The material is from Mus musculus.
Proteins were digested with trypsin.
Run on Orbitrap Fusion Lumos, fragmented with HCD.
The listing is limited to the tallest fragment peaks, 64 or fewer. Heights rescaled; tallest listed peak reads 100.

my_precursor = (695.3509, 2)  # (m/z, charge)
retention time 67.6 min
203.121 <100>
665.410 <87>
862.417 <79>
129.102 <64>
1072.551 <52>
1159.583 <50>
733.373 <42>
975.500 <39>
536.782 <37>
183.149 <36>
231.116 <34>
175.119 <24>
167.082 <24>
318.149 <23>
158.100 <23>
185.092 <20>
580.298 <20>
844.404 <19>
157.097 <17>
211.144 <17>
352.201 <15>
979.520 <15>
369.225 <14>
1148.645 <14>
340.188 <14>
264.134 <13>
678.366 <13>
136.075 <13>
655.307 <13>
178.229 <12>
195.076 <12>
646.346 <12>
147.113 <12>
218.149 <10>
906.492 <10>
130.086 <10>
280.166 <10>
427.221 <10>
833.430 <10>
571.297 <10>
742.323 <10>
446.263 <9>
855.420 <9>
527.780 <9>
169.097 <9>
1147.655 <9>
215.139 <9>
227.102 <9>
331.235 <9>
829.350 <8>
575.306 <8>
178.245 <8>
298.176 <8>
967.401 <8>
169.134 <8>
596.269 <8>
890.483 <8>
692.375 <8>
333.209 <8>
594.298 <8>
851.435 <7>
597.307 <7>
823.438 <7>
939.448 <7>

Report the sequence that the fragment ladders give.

Charge 2+ and m/z 695.3509 put the neutral mass of the precursor at 1388.687 Da.

y ladder, starting at 19.018 for water plus a proton, read from the C-terminus:
y1 147.113: +128.095 = K
y2 218.149: +71.036 = A
y3 331.235: +113.086 = L/I
y4 446.263: +115.028 = D
y5 575.306: +129.043 = E
y6 646.346: +71.040 = A
y7 733.373: +87.027 = S
y8 862.417: +129.044 = E
y9 975.500: +113.083 = L/I
y10 1072.551: +97.051 = P
y11 1159.583: +87.032 = S
Taking the last y ion from MH+ leaves 230.11 = possibly M + V

Series: b; read from: N-terminus; start: a proton (1.007):
b2 231.116: +230.109 = possibly E + T, or M + V
b3 318.149: +87.033 = S

Result: [gap 230.109]SPLESAEDLAK, incomplete where a mass is shown. Each L may be isoleucine.

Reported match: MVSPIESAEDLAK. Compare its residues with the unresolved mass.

- MV: calculated 230.109, observed 230.109
Peptide mass: 1388.686 Da (calculated).

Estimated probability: 0.99
Assignments: y1 at 147.113, y2 at 218.149, y3 at 331.235, y4 at 446.263, y5 at 575.306, y6 at 646.346, y7 at 733.373, y8 at 862.417, y9 at 975.500, y10 at 1072.551, y10^2+ at 536.782, y11 at 1159.583, y11^2+ at 580.298, b2 at 231.116, b3 at 318.149, y1-H2O at 129.102, y1-NH3 at 130.086, y8-H2O at 844.404, y10-H2O^2+ at 527.780, y11-H2O^2+ at 571.297, a2 at 203.121, internal SP-CO at 157.097, internal SP-H2O at 167.082, internal PI-CO at 183.149, internal SP at 185.092, internal PI at 211.144, internal SPI-H2O at 280.166, internal SPI at 298.176, internal PIE at 340.188, internal SPIE at 427.221